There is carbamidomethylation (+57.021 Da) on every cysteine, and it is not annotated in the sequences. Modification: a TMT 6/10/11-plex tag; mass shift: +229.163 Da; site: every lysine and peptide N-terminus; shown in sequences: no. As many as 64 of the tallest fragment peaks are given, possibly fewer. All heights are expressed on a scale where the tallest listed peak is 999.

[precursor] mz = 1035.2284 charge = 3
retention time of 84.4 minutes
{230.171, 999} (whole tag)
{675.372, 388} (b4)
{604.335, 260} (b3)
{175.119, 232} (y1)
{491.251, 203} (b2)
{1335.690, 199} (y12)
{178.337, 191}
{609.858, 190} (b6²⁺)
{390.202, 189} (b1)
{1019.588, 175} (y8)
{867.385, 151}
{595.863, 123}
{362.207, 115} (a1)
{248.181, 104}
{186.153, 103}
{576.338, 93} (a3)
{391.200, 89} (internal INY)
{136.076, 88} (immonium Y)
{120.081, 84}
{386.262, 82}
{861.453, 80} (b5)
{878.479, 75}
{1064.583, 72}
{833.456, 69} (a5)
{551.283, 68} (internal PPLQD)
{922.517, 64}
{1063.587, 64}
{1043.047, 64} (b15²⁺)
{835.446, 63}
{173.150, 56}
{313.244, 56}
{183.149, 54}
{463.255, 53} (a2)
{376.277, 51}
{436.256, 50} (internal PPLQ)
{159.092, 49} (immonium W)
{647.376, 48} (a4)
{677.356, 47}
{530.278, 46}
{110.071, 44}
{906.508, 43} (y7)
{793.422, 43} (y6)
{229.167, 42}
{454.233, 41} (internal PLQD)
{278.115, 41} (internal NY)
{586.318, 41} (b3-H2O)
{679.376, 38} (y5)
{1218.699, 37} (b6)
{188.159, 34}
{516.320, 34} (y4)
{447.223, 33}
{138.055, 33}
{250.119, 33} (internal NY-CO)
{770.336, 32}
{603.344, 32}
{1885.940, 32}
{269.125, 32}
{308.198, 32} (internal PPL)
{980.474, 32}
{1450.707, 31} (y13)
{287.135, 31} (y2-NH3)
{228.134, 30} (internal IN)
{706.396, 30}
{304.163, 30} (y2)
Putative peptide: CTLAWKPPLQDGGSDIINYIVER (confidence 0.99)
Mods: only the fixed ones | Formula: C134[13C]8H225N33[15N]2O40S | Mass error: +1.8 ppm | Organism: Homo sapiens | Precursor neutral mass: 3102.663 Da

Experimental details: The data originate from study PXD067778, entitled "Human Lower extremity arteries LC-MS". This one is from Homo sapiens. Sample conditions: material: lower extremity artery. Protease used: trypsin. Instrument: TripleTOF 5600, HCD.